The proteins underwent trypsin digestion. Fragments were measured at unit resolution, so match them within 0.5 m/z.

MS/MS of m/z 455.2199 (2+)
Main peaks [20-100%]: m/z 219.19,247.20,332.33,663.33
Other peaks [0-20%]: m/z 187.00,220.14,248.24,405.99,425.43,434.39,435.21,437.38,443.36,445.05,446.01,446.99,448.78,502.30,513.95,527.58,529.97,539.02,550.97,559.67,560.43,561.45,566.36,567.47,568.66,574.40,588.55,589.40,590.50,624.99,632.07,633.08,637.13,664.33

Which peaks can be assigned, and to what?
663.33: y5, 332.33: y5++, 247.20: b2 +VF, 219.19: a2, 664.33: y5 isotope

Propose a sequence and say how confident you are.
1. VFPMMER (near certain)

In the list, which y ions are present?
y5.

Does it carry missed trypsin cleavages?
No.

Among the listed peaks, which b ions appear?
b2.

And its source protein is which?
NIPSNAP domain-containing protein (A0A8W8MUR6), residues 112 to 118; it is shared, with other genes numbering 2.